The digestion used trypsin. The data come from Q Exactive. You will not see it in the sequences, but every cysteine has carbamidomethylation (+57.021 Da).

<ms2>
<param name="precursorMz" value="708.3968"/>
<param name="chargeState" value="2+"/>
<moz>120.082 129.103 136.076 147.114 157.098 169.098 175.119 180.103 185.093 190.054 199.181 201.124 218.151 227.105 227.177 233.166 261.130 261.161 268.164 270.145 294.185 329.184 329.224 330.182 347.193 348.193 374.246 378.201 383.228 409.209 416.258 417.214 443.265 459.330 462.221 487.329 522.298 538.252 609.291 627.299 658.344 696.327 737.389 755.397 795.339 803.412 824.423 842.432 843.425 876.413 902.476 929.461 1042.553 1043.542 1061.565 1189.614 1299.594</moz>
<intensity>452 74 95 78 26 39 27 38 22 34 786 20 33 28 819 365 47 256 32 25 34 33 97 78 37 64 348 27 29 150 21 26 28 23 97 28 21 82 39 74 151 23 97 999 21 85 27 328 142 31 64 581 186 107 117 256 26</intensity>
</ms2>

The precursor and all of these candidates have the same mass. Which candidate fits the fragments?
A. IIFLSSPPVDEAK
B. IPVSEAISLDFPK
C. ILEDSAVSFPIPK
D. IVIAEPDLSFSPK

IIFLSSPPVDEAK, listed as A.

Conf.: almost certain
What each peak is: 120.082 -> imm(F), 129.103 -> y(1)-H2O, 147.114 -> y(1), 157.098 -> internal SP-CO, 185.093 -> internal SP, 199.181 -> a(2), 201.124 -> y(2)-NH3, 218.151 -> y(2), 227.177 -> b(2), 233.166 -> internal IF-CO, 261.161 -> internal IF, 294.185 -> internal PPV, 329.184 -> y(3)-H2O, 330.182 -> internal FLS-H2O, 347.193 -> y(3), 348.193 -> internal FLS, 374.246 -> b(3), 378.201 -> y(7)^2, 409.209 -> internal PPVD, 462.221 -> y(4), 487.329 -> b(4), 538.252 -> internal PPVDE, 609.291 -> internal PPVDEA, 658.344 -> y(6), 737.389 -> y(7)-H2O, 755.397 -> y(7), 824.423 -> y(8)-H2O, 842.432 -> y(8), 929.461 -> y(9), 1042.553 -> y(10), 1189.614 -> y(11)